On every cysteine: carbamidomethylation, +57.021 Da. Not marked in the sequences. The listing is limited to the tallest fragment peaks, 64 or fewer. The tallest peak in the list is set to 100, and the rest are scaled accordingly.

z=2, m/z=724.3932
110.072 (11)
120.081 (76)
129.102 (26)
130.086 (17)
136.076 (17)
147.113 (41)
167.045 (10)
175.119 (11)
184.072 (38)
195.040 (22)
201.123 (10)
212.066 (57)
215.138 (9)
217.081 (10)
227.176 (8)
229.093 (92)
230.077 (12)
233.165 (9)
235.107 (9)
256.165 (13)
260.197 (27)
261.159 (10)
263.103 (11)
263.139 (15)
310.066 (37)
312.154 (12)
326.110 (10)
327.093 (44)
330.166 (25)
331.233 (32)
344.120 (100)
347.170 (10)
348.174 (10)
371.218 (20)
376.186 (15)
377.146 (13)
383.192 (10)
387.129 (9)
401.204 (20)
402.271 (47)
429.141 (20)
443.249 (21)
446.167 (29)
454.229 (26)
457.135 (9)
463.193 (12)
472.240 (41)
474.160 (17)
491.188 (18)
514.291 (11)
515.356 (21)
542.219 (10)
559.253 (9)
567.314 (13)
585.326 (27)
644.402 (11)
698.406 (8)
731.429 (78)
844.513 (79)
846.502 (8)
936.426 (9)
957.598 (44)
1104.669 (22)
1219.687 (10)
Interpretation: NNDFLISEIAALK
Estimated probability: 99%
Monoisotopic mass: 1446.7718 Da; Explained intensity: 71%; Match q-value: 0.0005
Marked peaks:
110.072 (11) (n/a)
120.081 (76) (F immonium)
129.102 (26) (y(1)-H2O)
130.086 (17) (y(1)-NH3)
136.076 (17) (n/a)
147.113 (41) (y(1))
167.045 (10) (n/a)
175.119 (11) (n/a)
184.072 (38) (n/a)
195.040 (22) (n/a)
201.123 (10) (int(IS))
212.066 (57) (b(2)-NH3)
215.138 (9) (n/a)
217.081 (10) (int(SE))
227.176 (8) (int(LI))
229.093 (92) (b(2))
230.077 (12) (int(ND))
233.165 (9) (int(FL-CO))
235.107 (9) (int(DF-CO))
256.165 (13) (int(IAA))
260.197 (27) (y(2))
261.159 (10) (int(FL))
263.103 (11) (int(DF))
263.139 (15) (n/a)
310.066 (37) (n/a)
312.154 (12) (int(ISE-H2O))
326.110 (10) (b(3)-H2O)
327.093 (44) (b(3)-NH3)
330.166 (25) (int(ISE))
331.233 (32) (y(3))
344.120 (100) (b(3))
347.170 (10) (n/a)
348.174 (10) (n/a)
371.218 (20) (n/a)
376.186 (15) (int(DFL))
377.146 (13) (int(NDF))
383.192 (10) (n/a)
387.129 (9) (n/a)
401.204 (20) (int(SEIA))
402.271 (47) (y(4))
429.141 (20) (n/a)
443.249 (21) (int(LISE))
446.167 (29) (n/a)
454.229 (26) (n/a)
457.135 (9) (n/a)
463.193 (12) (a(4))
472.240 (41) (n/a)
474.160 (17) (b(4)-NH3)
491.188 (18) (b(4))
514.291 (11) (n/a)
515.356 (21) (y(5))
542.219 (10) (n/a)
559.253 (9) (n/a)
567.314 (13) (n/a)
585.326 (27) (n/a)
644.402 (11) (y(6))
698.406 (8) (n/a)
731.429 (78) (y(7))
844.513 (79) (y(8))
846.502 (8) (n/a)
936.426 (9) (n/a)
957.598 (44) (y(9))
1104.669 (22) (y(10))
1219.687 (10) (y(11))

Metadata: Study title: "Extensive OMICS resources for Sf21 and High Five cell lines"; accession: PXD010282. The study's record names Spodoptera frugiperda and Trichoplusia ni. Sample details: strain: Sf21; material: cells; extract: tryptic peptides, high pH reversed-phase prefractionated; method: MaxQuant Andromeda peak list, HCD FTMS. Cleavage enzyme: trypsin. These are deconvoluted peaks, so an ion of higher charge, the precursor included, can appear at its 1+ m/z.